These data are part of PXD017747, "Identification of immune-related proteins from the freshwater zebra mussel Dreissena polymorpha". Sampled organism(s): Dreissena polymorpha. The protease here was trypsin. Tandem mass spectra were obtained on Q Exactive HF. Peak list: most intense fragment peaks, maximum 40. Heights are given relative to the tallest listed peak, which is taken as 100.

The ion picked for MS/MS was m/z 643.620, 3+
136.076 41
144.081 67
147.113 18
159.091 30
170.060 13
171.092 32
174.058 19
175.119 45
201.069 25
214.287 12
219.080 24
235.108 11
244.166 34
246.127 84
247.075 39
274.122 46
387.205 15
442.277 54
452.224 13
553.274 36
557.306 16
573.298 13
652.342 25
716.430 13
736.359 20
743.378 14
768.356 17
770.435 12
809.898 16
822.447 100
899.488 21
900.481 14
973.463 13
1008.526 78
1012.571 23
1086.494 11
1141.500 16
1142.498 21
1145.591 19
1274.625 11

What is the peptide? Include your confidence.
MDFGGM[Oxidation]EHWGLVTYNR
Match confidence: near certain
Competing matches: none

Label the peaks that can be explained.
136.08 [immonium Y]; 159.09 [immonium W]; 175.12 [y1]; 219.08 [a2]; 247.08 [b2]; 452.22 [y3]; 553.27 [y4]; 573.30 [y9++]; 652.34 [y5]; 736.36 [y13-CH4SO++]; 768.36 [y13++]; 822.45 [y7]; 1008.53 [y8]; 1145.59 [y9]; 1274.63 [y10]

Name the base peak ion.
m/z 822.447 corresponds to y7, i.e. the last 7 residues (GLVTYNR), charge 1+.

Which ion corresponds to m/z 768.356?
m/z 768.356 is due to y13++, that is, the last 13 residues (GGMEHWGLVTYNR), charge 2+.